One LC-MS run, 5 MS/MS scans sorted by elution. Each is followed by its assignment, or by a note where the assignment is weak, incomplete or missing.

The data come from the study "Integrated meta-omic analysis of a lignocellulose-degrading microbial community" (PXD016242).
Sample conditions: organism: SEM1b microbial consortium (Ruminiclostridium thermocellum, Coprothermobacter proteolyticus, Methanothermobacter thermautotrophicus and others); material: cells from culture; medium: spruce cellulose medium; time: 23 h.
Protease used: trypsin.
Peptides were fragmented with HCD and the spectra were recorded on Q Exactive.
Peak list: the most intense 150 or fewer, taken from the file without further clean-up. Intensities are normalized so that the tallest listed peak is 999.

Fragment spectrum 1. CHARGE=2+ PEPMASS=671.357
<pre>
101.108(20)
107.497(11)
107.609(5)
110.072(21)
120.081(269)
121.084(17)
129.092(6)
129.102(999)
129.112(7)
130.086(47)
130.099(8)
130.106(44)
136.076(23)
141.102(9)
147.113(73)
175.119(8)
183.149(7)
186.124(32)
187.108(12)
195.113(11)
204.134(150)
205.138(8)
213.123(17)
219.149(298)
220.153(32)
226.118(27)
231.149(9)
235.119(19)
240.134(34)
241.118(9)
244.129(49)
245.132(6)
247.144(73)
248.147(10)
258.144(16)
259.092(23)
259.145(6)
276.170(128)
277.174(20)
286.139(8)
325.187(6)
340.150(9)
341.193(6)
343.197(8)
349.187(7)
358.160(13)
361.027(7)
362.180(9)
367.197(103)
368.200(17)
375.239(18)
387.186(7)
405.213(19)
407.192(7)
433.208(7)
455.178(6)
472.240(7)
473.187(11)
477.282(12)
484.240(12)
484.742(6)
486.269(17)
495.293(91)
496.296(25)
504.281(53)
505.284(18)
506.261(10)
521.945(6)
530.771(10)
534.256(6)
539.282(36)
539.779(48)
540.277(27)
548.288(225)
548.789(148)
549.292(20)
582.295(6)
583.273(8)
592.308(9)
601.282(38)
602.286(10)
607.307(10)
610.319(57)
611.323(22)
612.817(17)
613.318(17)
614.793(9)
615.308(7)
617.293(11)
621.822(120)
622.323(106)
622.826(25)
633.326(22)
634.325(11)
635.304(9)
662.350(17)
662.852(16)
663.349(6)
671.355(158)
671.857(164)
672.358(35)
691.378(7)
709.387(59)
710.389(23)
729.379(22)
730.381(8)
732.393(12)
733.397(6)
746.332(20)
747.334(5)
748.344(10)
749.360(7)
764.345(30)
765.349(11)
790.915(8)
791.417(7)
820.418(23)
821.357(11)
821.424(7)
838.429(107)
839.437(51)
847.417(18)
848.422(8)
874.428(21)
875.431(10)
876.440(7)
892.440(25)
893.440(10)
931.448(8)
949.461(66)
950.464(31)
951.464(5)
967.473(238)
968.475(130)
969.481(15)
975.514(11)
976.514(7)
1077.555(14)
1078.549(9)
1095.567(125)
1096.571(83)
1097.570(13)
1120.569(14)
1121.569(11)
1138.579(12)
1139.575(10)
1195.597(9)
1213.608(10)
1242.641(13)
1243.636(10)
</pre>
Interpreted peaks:
- y1 +K, 147.11
- y2 +G, 204.13
- y3 +Y, 367.20
- y4 +K, 495.29
- y5 +D, 610.32
- y6 +V, 709.39
- y7 +Q[Deamidated], 838.43
- y8 +E, 967.47
- y8 2+, 484.24
- y9 +K, 1095.57
- y9 2+, 548.29
- y10 +F, 1242.64
- y10 2+, 621.82
- b2 +VF, 247.14
- b3 +K, 375.24
- b4 +E, 504.28
- b5 +Q[Deamidated], 633.33
- b6 +V, 732.39
- b7 +D, 847.42
- b8 +K, 975.51
- b9 +Y, 1138.58
- b10 +G, 1195.60
- y1-H2O, 129.10
- y1-NH3, 130.09
- y2-H2O, 186.12
- y2-NH3, 187.11
- y3-H2O, 349.19
- y4-H2O, 477.28
- y5-H2O, 592.31
- y6-H2O, 691.38
- y7-H2O, 820.42
- y8-H2O, 949.46
- y9-H2O, 1077.56
- y9-H2O 2+, 539.28
- y9-NH3 2+, 539.78
- y10-H2O 2+, 612.82
- b4-H2O, 486.27
- b5-H2O, 615.31
- b9-H2O, 1120.57
- a2, 219.15
- parent-H2O 2+, 662.35
- parent 2+, 671.36
- internal KE-H2O, 240.13
- internal DK, 244.13
- internal KE, 258.14
- internal EQ[Deamidated], 259.09
- internal FK, 276.17
- internal EQ[Deamidated]V-H2O, 340.15
- internal VDK, 343.20
- internal EQ[Deamidated]V, 358.16
- internal KEQ[Deamidated], 387.19
- internal FKE, 405.21
- internal DKY, 407.19
- internal Q[Deamidated]VDK, 472.24
- internal EQ[Deamidated]VD, 473.19
- internal VDKY, 506.26
- internal FKEQ[Deamidated], 534.26
- K immonium, 101.11
- F immonium, 120.08
- Y immonium, 136.08
- F immonium 13C, 121.08
- y2 13C, 205.14
- a2 13C, 220.15
- internal DK 13C, 245.13
- b2 13C, 248.15
- internal KE 13C, 259.15
- internal FK 13C, 277.17
- y3 13C, 368.20
- y8 2+ 13C, 484.74
- y4 13C, 496.30
- b4 13C, 505.28
- y9-NH3 2+ 13C, 540.28
- y9 2+ 13C, 548.79
- y9 2+ 13C2, 549.29
- y5 13C, 611.32
- y10-H2O 2+ 13C, 613.32
- y10 2+ 13C, 622.32
- y10 2+ 13C2, 622.83
- b5 13C, 634.33
- parent-H2O 2+ 13C, 662.85
- parent-H2O 2+ 13C2, 663.35
- parent 2+ 13C, 671.86
- parent 2+ 13C2, 672.36
- y6 13C, 710.39
- b6 13C, 733.40
- y7-H2O 13C, 821.42
- y7 13C, 839.44
- b7 13C, 848.42
- y8-H2O 13C, 950.46
- y8-H2O 13C2, 951.46
- y8 13C, 968.48
- y8 13C2, 969.48
- b8 13C, 976.51
- y9 13C, 1096.57
- y9 13C2, 1097.57
- b9-H2O 13C, 1121.57
- b9 13C, 1139.58
- y10 13C, 1243.64
Candidate peptides:
* VFKEQ[Deamidated]VDKYGK, probability 99%
Taxon: Acetivibrio thermocellus
Order not shown by the fragments: none

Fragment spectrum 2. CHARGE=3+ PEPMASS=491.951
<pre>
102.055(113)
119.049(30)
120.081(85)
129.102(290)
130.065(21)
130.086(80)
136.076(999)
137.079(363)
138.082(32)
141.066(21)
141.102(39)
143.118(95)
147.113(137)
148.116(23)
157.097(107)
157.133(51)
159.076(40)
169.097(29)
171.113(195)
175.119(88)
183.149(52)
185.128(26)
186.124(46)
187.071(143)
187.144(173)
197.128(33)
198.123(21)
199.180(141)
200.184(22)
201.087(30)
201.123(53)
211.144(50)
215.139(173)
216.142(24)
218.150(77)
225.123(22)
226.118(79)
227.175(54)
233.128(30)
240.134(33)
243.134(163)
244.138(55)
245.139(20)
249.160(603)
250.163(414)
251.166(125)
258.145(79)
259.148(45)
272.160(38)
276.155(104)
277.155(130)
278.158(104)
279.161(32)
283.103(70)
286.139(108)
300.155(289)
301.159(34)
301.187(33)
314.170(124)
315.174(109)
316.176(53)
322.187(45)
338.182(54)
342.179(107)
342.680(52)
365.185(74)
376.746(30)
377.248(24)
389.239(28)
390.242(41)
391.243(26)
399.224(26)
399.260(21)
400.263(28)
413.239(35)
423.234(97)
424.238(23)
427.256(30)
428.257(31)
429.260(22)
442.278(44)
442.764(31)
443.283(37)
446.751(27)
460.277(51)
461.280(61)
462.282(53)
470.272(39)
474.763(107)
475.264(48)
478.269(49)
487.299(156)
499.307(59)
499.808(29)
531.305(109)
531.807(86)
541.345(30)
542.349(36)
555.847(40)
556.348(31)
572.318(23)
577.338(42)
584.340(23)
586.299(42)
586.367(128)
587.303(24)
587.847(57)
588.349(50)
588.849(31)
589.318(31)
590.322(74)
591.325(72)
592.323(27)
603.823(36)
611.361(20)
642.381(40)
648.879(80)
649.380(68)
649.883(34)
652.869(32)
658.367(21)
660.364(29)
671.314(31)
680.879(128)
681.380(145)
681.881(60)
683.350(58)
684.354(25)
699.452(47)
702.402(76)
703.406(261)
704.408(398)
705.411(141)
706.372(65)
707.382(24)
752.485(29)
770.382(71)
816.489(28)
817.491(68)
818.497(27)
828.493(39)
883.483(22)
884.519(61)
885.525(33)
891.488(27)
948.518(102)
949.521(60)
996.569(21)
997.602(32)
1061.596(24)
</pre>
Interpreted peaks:
- y1 +K, 147.11
- y2 +A, 218.15
- y3 +M[Oxidation], 365.19
- y4 +I, 478.27
- y5 +V, 577.34
- y7 +K[Carbamidomethyl]E, 891.49
- y8 +G, 948.52
- y8 2+, 474.76
- y9 +L, 1061.60
- y9 2+, 531.31
- y10 2+ +L, 587.85
- y12 2+ +GE, 680.88
- b2 +LG, 171.11
- b3 +E, 300.16
- b4 +L, 413.24
- b9, 996.57
- y1-H2O, 129.10
- y1-NH3, 130.09
- y2-NH3, 201.12
- y3-CH4SO, 301.19
- y6-CH4SO, 642.38
- y8-CH4SO, 884.52
- y8-CH4SO 2+, 442.76
- y9-CH4SO, 997.60
- y9-CH4SO 2+, 499.31
- y10-CH4SO 2+, 555.85
- y12-CH4SO 2+, 648.88
- a2, 143.12
- a3, 272.16
- E immonium, 102.06
- y1 13C, 148.12
- b3 13C, 301.16
- y8 2+ 13C, 475.26
- y9-CH4SO 2+ 13C, 499.81
- y9 2+ 13C, 531.81
- y10-CH4SO 2+ 13C, 556.35
- y10 2+ 13C, 588.35
- y10 2+ 13C2, 588.85
- y12-CH4SO 2+ 13C, 649.38
- y12-CH4SO 2+ 13C2, 649.88
- y12 2+ 13C, 681.38
- y12 2+ 13C2, 681.88
- y8-CH4SO 13C, 885.53
- y8 13C, 949.52
Candidate peptides:
* LGELLGK[Carbamidomethyl]EVIM[Oxidation]AK, probability 75%

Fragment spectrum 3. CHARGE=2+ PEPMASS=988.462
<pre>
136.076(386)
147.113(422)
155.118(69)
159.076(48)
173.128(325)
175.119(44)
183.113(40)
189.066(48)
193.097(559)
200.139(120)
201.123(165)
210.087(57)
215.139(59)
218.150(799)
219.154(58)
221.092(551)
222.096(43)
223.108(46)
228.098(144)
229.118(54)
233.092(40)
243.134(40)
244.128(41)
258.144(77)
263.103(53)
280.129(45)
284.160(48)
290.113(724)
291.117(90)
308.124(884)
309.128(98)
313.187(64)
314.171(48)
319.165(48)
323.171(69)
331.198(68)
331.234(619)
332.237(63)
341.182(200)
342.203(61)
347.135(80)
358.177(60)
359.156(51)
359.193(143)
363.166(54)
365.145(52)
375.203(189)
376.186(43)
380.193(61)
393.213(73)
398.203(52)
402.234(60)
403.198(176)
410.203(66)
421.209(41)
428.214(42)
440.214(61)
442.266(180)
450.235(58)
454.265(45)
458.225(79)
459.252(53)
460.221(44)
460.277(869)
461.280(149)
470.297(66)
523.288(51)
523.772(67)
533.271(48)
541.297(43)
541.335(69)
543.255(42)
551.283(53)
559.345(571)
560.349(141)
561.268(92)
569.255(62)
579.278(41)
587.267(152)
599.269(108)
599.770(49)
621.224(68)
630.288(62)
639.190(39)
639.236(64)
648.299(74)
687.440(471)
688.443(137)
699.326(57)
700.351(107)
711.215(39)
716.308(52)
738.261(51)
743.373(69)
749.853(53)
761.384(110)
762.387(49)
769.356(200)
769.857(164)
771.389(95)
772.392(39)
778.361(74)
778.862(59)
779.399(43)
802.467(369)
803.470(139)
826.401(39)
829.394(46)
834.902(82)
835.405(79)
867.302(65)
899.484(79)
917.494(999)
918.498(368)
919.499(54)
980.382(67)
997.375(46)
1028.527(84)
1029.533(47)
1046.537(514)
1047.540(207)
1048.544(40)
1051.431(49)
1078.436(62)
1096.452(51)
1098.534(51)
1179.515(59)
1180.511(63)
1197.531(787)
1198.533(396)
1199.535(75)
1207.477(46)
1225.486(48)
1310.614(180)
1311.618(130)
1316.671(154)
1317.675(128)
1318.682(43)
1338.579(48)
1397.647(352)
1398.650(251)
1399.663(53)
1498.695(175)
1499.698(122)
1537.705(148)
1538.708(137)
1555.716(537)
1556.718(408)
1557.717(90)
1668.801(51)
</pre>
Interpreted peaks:
- y1 +K, 147.11
- y2 +A, 218.15
- y3 +L, 331.23
- y4 +E, 460.28
- y5 +V, 559.35
- y6 +K, 687.44
- y7 +D, 802.47
- y8 +D, 917.49
- y9 +E, 1046.54
- y9 2+, 523.77
- y10 +C[Trioxidation], 1197.53
- y10 2+, 599.27
- y11 +L, 1310.61
- y12 +S, 1397.65
- y12 2+, 699.33
- y13 +T, 1498.70
- y13 2+, 749.85
- y14 +G, 1555.72
- y14 2+, 778.36
- y15 +I, 1668.80
- y15 2+, 834.90
- b2 +GY, 221.09
- b3 +S, 308.12
- b4 +I, 421.21
- b6 +GT, 579.28
- b8 +SL, 779.40
- y2-H2O, 200.14
- y2-NH3, 201.12
- y4-H2O, 442.27
- y5-H2O, 541.34
- y8-H2O, 899.48
- y9-H2O, 1028.53
- y10-H2O, 1179.52
- y10-NH3, 1180.51
- y14-H2O, 1537.71
- y14-H2O 2+, 769.36
- b3-H2O, 290.11
- b4-H2O, 403.20
- b5-H2O, 460.22
- b6-H2O, 561.27
- b7-H2O, 648.30
- b8-H2O, 761.38
- a2, 193.10
- a3, 280.13
- a4, 393.21
- a6, 551.28
- internal GT, 159.08
- internal EL-CO, 215.14
- internal VE, 229.12
- internal EL, 243.13
- internal DK, 244.13
- internal SIG, 258.14
- internal ELA, 314.17
- internal VEL, 342.20
- internal DDK, 359.16
- internal SIGT, 359.19
- internal DDKV, 458.23
- internal KVEL, 470.30
- Y immonium, 136.08
- y2 13C, 219.15
- b2 13C, 222.10
- b3-H2O 13C, 291.12
- b3 13C, 309.13
- y3 13C, 332.24
- y4 13C, 461.28
- y5 13C, 560.35
- y10 2+ 13C, 599.77
- y6 13C, 688.44
- b8-H2O 13C, 762.39
- y14-H2O 2+ 13C, 769.86
- y14 2+ 13C, 778.86
- y7 13C, 803.47
- y15 2+ 13C, 835.41
- y8 13C, 918.50
- y8 13C2, 919.50
- y9-H2O 13C, 1029.53
- y9 13C, 1047.54
- y9 13C2, 1048.54
- y10 13C, 1198.53
- y10 13C2, 1199.54
- y11 13C, 1311.62
- y12 13C, 1398.65
- y12 13C2, 1399.66
- y13 13C, 1499.70
- y14-H2O 13C, 1538.71
- y14 13C, 1556.72
- y14 13C2, 1557.72
Candidate peptides:
* GYSIGTSLC[Trioxidation]EDDKVELAK, probability 90%
Taxon: Acetivibrio thermocellus
Order not shown by the fragments: G1-Y2

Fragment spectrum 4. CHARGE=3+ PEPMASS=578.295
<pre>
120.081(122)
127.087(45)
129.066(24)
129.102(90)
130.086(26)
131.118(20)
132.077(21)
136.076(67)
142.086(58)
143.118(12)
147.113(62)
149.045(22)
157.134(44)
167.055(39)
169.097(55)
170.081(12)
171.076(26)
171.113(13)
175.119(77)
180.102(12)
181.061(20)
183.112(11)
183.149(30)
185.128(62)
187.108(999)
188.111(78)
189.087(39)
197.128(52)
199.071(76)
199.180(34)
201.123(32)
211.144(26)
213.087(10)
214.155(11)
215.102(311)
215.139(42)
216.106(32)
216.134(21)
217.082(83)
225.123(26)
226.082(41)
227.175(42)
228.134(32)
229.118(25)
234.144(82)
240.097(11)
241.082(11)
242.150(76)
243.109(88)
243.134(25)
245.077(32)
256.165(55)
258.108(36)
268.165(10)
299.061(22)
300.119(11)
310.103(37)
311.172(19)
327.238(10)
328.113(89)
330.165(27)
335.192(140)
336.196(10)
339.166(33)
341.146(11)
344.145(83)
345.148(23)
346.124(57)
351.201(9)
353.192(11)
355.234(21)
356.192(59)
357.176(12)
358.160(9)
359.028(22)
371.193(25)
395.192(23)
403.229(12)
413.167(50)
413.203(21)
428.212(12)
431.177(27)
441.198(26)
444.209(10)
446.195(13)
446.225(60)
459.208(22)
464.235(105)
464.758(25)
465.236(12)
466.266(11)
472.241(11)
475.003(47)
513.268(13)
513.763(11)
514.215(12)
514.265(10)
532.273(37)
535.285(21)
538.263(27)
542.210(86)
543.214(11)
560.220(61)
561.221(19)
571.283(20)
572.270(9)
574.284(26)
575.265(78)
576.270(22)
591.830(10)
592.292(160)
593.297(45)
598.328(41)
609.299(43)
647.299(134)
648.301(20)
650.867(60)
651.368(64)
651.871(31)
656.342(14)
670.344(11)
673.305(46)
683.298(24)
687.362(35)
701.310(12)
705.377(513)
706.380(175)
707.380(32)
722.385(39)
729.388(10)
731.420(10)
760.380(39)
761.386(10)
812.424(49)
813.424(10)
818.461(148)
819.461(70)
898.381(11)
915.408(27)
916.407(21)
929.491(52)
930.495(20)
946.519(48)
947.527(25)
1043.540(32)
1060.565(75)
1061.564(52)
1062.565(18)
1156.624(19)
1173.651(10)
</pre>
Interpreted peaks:
- y1 +K, 147.11
- y2 +S, 234.14
- y3 +T, 335.19
- y4 +E, 464.24
- y5 +Q, 592.29
- y6 +L, 705.38
- y6 2+, 353.19
- y7 +I, 818.46
- y8 +Q, 946.52
- y9 +N, 1060.57
- y10 +I, 1173.65
- b2 +DV, 215.10
- b3 +E, 344.15
- b4 +S, 431.18
- b5 +Q[Deamidated], 560.22
- b6 +I, 673.31
- b8 +NQ, 915.41
- y1-H2O, 129.10
- y1-NH3, 130.09
- y2-H2O, 216.13
- y4-H2O, 446.23
- y5-H2O, 574.28
- y5-NH3, 575.27
- y6-H2O, 687.36
- y8-NH3, 929.49
- y8-H2O 2+, 464.76
- y9-NH3, 1043.54
- y10-NH3, 1156.62
- b4-H2O, 413.17
- b5-H2O, 542.21
- b8-NH3, 898.38
- a2, 187.11
- internal TS-H2O, 171.08
- internal TS, 189.09
- internal ES-H2O, 199.07
- internal IL-CO, 199.18
- internal VE-CO, 201.12
- internal QI-CO, 214.16
- internal Q[Deamidated]I-CO, 215.14
- internal ES, 217.08
- internal IL, 227.18
- internal IN, 228.13
- internal VE, 229.12
- internal QE-H2O, 240.10
- internal QI, 242.15
- internal NQ, 243.11
- internal Q[Deamidated]I, 243.13
- internal QE, 258.11
- internal ESQ[Deamidated]-H2O, 328.11
- internal SQ[Deamidated]I, 330.17
- internal ESQ[Deamidated], 346.12
- internal QIL, 355.23
- internal INQ, 356.19
- internal Q[Deamidated]IN, 357.18
- internal LQE, 371.19
- internal SQ[Deamidated]IN, 444.21
- internal ESQ[Deamidated]I, 459.21
- internal LQET, 472.24
- a2 13C, 188.11
- b2 13C, 216.11
- y3 13C, 336.20
- b3 13C, 345.15
- y4 13C, 465.24
- b5-H2O 13C, 543.21
- b5 13C, 561.22
- y5-NH3 13C, 576.27
- y5 13C, 593.30
- y6 13C, 706.38
- y6 13C2, 707.38
- y7 13C, 819.46
- b8 13C, 916.41
- y8-NH3 13C, 930.50
- y8 13C, 947.53
- y9 13C, 1061.56
- y9 13C2, 1062.57
Candidate peptides:
* DVESQ[Deamidated]INQILQETSK, probability 99%
Taxon: Acetivibrio thermocellus
Order not shown by the fragments: D1-V2

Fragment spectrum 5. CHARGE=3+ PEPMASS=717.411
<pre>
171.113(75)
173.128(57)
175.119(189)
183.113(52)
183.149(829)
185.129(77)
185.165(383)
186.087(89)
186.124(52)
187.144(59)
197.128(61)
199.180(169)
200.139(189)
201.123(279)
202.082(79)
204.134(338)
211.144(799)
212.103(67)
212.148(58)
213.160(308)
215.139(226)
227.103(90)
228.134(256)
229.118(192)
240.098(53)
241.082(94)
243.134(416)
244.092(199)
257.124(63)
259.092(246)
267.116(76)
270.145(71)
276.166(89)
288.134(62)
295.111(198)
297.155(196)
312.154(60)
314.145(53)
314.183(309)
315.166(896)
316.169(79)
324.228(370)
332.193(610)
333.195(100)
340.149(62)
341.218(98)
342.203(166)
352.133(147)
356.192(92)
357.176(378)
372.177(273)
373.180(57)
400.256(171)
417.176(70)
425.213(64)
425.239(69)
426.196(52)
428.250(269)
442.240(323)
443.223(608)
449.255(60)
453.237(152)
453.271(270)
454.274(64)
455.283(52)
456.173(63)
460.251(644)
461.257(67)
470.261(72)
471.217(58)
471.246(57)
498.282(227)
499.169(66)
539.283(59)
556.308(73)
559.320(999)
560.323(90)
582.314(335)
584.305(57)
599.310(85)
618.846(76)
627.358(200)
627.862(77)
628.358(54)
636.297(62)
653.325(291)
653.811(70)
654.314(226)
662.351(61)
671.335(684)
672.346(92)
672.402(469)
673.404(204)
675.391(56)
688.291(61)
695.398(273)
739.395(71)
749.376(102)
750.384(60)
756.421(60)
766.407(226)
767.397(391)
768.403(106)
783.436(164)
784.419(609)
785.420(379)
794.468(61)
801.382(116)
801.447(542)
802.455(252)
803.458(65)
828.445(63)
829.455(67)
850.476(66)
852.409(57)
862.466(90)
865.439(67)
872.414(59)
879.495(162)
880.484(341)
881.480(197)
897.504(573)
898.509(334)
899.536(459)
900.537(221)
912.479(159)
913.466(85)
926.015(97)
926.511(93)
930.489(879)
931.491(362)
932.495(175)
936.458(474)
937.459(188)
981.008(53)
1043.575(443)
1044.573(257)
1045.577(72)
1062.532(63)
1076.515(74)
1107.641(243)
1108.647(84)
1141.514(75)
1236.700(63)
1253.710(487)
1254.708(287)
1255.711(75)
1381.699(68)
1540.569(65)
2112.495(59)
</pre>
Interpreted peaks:
- y2 +GK, 204.13
- y3 +Q, 332.19
- y4 +Q, 460.25
- y5 +V, 559.32
- y6 +I, 672.40
- y7 +Q[Deamidated], 801.45
- y8 +E, 930.49
- y9 +L, 1043.58
- y11 +PL, 1253.71
- y11 2+, 627.36
- b2 +IS, 201.12
- b3 +N, 315.17
- b4 +I, 428.25
- b5 +Q, 556.31
- b6 +D, 671.34
- b7 +I, 784.42
- b8 +L, 897.50
- b10 +PL, 1107.64
- y2-H2O, 186.12
- y3-H2O, 314.18
- y4-H2O, 442.24
- y4-NH3, 443.22
- y8-H2O, 912.48
- y8-NH3, 913.47
- y11-NH3 2+, 618.85
- y12-NH3 2+, 675.39
- b2-H2O, 183.11
- b3-H2O, 297.16
- b5-NH3, 539.28
- b6-H2O, 653.33
- b6-NH3, 654.31
- b7-H2O, 766.41
- b7-NH3, 767.40
- b8-H2O, 879.50
- b8-NH3, 880.48
- a2, 173.13
- a4, 400.26
- a7, 756.42
- internal LP-CO, 183.15
- internal IV-CO, 185.17
- internal QG, 186.09
- internal NI-CO, 200.14
- internal SN, 202.08
- internal LP, 211.14
- internal IV, 213.16
- internal LE-CO, 215.14
- internal NI, 228.13
- internal DI, 229.12
- internal EQ[Deamidated]-H2O, 241.08
- internal LE, 243.13
- internal QD, 244.09
- internal QQ, 257.12
- internal EQ[Deamidated], 259.09
- internal QQG, 314.15
- internal ILP, 324.23
- internal IVQ, 341.22
- internal DIL, 342.20
- internal NIQ, 356.19
- internal IQD, 357.18
- internal LEQ[Deamidated], 372.18
- internal PLLE, 453.27
- internal IQDI, 470.26
- internal NIQD, 471.22
- internal EQ[Deamidated]IV, 471.25
- internal PLLEQ[Deamidated], 582.31
- internal PLLEQ[Deamidated]I, 695.40
- internal LP 13C, 212.15
- b3 13C, 316.17
- y3 13C, 333.20
- internal LEQ[Deamidated] 13C, 373.18
- internal PLLE 13C, 454.27
- y4 13C, 461.26
- y5 13C, 560.32
- y11 2+ 13C, 627.86
- y11 2+ 13C2, 628.36
- y6 13C, 673.40
- b7-NH3 13C, 768.40
- b7 13C, 785.42
- y7 13C, 802.46
- y7 13C2, 803.46
- b8-NH3 13C, 881.48
- b8 13C, 898.51
- y8 13C, 931.49
- y8 13C2, 932.50
- y9 13C, 1044.57
- y9 13C2, 1045.58
- b10 13C, 1108.65
- y11 13C, 1254.71
- y11 13C2, 1255.71
Candidate peptides:
* ISNIQDILPLLEQ[Deamidated]IVQQGK, probability 99%
Taxon: Acetivibrio thermocellus
Order not shown by the fragments: I1-S2, P9-L10, G18-K19